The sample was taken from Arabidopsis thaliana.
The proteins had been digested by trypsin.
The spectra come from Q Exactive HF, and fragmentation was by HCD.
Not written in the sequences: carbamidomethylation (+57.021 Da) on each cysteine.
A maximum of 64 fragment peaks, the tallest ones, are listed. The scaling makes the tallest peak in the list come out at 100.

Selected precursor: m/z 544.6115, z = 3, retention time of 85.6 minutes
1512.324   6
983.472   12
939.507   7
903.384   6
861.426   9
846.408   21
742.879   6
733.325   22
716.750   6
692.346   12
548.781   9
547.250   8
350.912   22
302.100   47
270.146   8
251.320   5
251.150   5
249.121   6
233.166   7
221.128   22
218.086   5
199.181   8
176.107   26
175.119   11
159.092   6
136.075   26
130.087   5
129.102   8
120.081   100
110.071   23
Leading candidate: FTTSVLHLWEQDR
Confidence: confident, 99%
PTMs: none | Calculated monoisotopic mass: 1630.8104 Da | Mass error: +1.4 ppm | Backbone bonds with an ion: 8 of 12 | Measured neutral mass: 1630.813 Da | Order not fixed by the main ion series: T3-V5, E10-D12
Fragment matches: 175.119 -> y1+, 547.250 -> y4+, 733.325 -> y5+, 846.408 -> y6+, 983.472 -> y7+, 548.781 -> y8++, 692.346 -> y11++, 742.879 -> y12++, 249.121 -> b2+, 221.128 -> a2+, 251.150 -> internal-LH, 110.071 -> immonium H, 120.081 -> immonium F, 159.092 -> immonium W